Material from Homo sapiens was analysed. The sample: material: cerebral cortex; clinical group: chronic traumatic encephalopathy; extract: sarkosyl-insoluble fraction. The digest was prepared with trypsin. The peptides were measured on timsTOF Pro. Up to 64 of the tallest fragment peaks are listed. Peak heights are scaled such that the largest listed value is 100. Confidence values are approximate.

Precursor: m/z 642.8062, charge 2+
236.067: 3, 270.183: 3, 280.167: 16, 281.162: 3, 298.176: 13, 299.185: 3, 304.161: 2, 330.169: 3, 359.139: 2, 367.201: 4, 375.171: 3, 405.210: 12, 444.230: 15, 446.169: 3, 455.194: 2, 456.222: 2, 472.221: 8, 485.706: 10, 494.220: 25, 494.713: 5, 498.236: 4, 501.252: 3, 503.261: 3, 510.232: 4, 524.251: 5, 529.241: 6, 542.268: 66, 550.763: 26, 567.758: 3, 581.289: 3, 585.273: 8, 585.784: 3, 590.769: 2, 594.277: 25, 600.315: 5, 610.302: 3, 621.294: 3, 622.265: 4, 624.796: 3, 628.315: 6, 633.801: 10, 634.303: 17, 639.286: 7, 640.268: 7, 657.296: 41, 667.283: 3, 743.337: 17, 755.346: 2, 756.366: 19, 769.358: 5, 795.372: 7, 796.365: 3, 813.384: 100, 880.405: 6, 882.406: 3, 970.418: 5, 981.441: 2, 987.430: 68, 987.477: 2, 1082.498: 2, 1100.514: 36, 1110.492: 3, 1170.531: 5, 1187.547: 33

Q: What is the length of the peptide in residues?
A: It has 11 residues.

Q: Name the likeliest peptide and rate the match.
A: {"PSLC[Propionamide]GVDHTER": "99%"}

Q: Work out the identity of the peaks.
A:
813.384: y7
987.430: y8
542.268: y4
657.296: y5
1100.514: y9
1187.547: y10
550.763: y9²⁺
594.277: y10²⁺
494.220: y8²⁺
756.366: y6
743.337: b7
280.167: b3-H2O
444.230: a4
298.176: b3
405.210: y3
633.801: prec-H2O²⁺
485.706: y8-NH3²⁺
472.221: b4
585.273: y10-H2O²⁺
639.286: y5-H2O
795.372: y7-H2O
640.268: y5-NH3
529.241: b5
880.405: b8
628.315: b6
600.315: a6
524.251: y4-H2O
1170.531: y10-NH3
796.365: y7-NH3
1110.492: b10
270.183: a3
610.302: b6-H2O
446.169: internal-C[Propionamide]GVD
375.171: internal-SLC[Propionamide]
501.252: a5
304.161: y2
1082.498: y9-H2O
981.441: b9

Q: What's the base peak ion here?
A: m/z 813.384 represents y7, namely the last 7 residues (GVDHTER), charge 1+.